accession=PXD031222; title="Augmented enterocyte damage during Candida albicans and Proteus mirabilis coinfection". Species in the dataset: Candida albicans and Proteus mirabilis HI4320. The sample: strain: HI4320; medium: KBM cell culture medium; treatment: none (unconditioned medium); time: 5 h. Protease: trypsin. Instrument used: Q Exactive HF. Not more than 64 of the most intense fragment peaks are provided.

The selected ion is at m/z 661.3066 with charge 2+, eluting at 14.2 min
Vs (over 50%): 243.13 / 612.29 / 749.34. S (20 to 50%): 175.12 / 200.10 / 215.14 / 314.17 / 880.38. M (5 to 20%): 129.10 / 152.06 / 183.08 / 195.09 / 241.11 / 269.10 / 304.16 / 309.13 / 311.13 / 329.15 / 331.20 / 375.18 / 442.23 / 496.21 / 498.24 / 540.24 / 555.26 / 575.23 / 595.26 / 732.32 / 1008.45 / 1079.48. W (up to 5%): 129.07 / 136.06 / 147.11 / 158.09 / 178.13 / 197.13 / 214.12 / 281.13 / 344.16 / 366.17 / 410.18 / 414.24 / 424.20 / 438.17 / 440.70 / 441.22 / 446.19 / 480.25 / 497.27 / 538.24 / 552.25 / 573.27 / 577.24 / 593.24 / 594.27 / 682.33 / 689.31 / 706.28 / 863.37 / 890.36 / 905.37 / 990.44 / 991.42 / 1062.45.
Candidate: LEAQMHGGGHER, probability 99%
PTMs: none; Molecular formula: C53H84N20O18S; Monoisotopic mass: 1320.5993 Da; Mass error: -0.5 ppm; Share of listed intensity explained: 85%; Bonds covered: 10 of 11; Order not shown by the fragments: L1-E2
Annotation: 158.09 [y1-NH3] | 175.12 [y1] | 195.09 [internal-HG] | 200.10 [internal-AQ] | 215.14 [a2] | 241.11 [internal-MH-CO] | 243.13 [b2] | 269.10 [internal-MH] | 304.16 [y2] | 309.13 [internal-HGGG] | 311.13 [internal-EAQ-H2O] | 314.17 [b3] | 329.15 [internal-EAQ] | 366.17 [y7-H2O++] | 375.18 [y7++] | 414.24 [a4] | 424.20 [y3-NH3] | 440.70 [y8++] | 441.22 [y3] | 442.23 [b4] | 496.21 [y9-NH3++] | 498.24 [y4] | 538.24 [y5-NH3] | 540.24 [y10++] | 555.26 [y5] | 573.27 [b5] | 594.27 [y6-H2O] | 595.26 [y6-NH3] | 612.29 [y6] | 732.32 [y7-NH3] | 749.34 [y7] | 880.38 [y8] | 990.44 [y9-H2O] | 991.42 [y9-NH3] | 1008.45 [y9] | 1062.45 [y10-NH3] | 1079.48 [y10]